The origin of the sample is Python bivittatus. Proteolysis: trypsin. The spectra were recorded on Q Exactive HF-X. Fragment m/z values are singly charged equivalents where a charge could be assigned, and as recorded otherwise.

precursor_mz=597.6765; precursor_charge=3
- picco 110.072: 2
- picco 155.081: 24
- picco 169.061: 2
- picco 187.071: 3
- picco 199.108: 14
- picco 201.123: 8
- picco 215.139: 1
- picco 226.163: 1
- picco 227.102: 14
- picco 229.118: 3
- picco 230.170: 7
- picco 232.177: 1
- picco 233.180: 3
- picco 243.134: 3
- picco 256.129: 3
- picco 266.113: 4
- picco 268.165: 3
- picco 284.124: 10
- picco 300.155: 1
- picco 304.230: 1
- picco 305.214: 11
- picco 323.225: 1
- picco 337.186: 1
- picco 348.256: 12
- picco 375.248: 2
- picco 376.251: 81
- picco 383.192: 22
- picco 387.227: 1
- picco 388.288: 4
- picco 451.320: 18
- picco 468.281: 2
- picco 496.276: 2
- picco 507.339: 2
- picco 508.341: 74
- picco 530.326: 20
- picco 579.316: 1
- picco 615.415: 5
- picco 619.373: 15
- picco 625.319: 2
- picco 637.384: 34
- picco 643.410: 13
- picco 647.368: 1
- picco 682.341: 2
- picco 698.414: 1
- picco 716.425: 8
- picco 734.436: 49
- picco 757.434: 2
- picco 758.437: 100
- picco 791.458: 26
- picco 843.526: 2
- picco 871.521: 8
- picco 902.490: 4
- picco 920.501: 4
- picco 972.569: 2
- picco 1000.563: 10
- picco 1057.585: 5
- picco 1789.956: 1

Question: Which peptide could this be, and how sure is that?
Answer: (+304.21)-APGLDIEGPEGK(+304.21)
Confidence: 99%

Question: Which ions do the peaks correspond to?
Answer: b5+ at 758.437; b1+ at 376.251; y2+ at 508.341; y4+ at 734.436; y3+ at 637.384; y5+ at 791.458; int PG at 155.081; int PGLD at 383.192; b3+ at 530.326; y1+ at 451.320; y3-H2O+ at 619.373; int PE-CO at 199.108; int PE at 227.102; b4+ at 643.410; a1+ at 348.256; whole tag at 305.214; b7+ at 1000.563; int EGP at 284.124; b6+ at 871.521; int LD-CO at 201.123; y4-H2O+ at 716.425; b8+ at 1057.585; a4+ at 615.415; y6+ at 920.501; int EGP-H2O at 266.113; y6-H2O+ at 902.490; int LD at 229.118; int IE at 243.134; int EG at 187.071; int PGL at 268.165; int PGLDIE at 625.319; a6+ at 843.526; a7+ at 972.569; int PGLDI at 496.276; int EG-H2O at 169.061; y5-H2O++ at 387.227; y1++ at 226.163; int IE-CO at 215.139; int IEG at 300.155

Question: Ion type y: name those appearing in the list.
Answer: y1, y2, y3, y4, y5 and y6.